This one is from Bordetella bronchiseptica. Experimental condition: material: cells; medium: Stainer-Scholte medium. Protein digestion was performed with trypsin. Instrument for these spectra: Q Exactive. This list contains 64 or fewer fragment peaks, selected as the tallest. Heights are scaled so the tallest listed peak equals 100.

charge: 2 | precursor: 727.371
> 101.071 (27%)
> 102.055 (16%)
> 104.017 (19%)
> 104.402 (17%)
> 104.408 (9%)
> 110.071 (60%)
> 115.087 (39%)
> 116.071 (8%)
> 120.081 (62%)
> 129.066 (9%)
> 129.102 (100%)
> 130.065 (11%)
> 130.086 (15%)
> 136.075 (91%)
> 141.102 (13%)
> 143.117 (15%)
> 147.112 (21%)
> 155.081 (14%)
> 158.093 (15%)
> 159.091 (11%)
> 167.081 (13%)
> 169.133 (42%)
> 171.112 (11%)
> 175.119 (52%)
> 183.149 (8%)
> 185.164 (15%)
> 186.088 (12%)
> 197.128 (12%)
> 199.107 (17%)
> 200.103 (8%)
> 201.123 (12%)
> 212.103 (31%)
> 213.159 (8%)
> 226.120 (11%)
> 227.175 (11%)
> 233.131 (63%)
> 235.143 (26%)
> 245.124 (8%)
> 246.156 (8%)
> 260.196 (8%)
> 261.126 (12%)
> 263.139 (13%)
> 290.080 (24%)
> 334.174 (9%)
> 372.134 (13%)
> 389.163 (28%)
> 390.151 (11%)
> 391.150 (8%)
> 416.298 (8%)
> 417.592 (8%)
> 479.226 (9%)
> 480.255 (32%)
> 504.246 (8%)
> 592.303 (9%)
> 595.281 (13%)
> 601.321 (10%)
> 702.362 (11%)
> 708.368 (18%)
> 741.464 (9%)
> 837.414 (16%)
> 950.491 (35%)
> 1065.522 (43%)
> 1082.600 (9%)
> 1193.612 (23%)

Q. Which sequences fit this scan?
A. M[Oxidation]IKDLEIDAFSR 0.99

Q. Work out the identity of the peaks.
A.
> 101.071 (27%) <unknown>
> 102.055 (16%) <imm E>
> 104.017 (19%) <unknown>
> 104.402 (17%) <unknown>
> 104.408 (9%) <unknown>
> 110.071 (60%) <unknown>
> 115.087 (39%) <unknown>
> 116.071 (8%) <unknown>
> 120.081 (62%) <imm F>
> 129.066 (9%) <unknown>
> 129.102 (100%) <unknown>
> 130.065 (11%) <unknown>
> 130.086 (15%) <unknown>
> 136.075 (91%) <unknown>
> 141.102 (13%) <unknown>
> 143.117 (15%) <unknown>
> 147.112 (21%) <unknown>
> 155.081 (14%) <unknown>
> 158.093 (15%) <y1-NH3+>
> 159.091 (11%) <unknown>
> 167.081 (13%) <unknown>
> 169.133 (42%) <unknown>
> 171.112 (11%) <unknown>
> 175.119 (52%) <y1+>
> 183.149 (8%) <unknown>
> 185.164 (15%) <unknown>
> 186.088 (12%) <unknown>
> 197.128 (12%) <b2-CH4SO+>
> 199.107 (17%) <unknown>
> 200.103 (8%) <unknown>
> 201.123 (12%) <unknown>
> 212.103 (31%) <unknown>
> 213.159 (8%) <unknown>
> 226.120 (11%) <unknown>
> 227.175 (11%) <unknown>
> 233.131 (63%) <a2+>
> 235.143 (26%) <unknown>
> 245.124 (8%) <y2-NH3+>
> 246.156 (8%) <unknown>
> 260.196 (8%) <unknown>
> 261.126 (12%) <b2+>
> 263.139 (13%) <unknown>
> 290.080 (24%) <unknown>
> 334.174 (9%) <unknown>
> 372.134 (13%) <unknown>
> 389.163 (28%) <unknown>
> 390.151 (11%) <unknown>
> 391.150 (8%) <unknown>
> 416.298 (8%) <unknown>
> 417.592 (8%) <unknown>
> 479.226 (9%) <b8-NH3++>
> 480.255 (32%) <y4+>
> 504.246 (8%) <b4+>
> 592.303 (9%) <unknown>
> 595.281 (13%) <y5+>
> 601.321 (10%) <unknown>
> 702.362 (11%) <unknown>
> 708.368 (18%) <y6+>
> 741.464 (9%) <unknown>
> 837.414 (16%) <y7+>
> 950.491 (35%) <y8+>
> 1065.522 (43%) <y9+>
> 1082.600 (9%) <unknown>
> 1193.612 (23%) <y10+>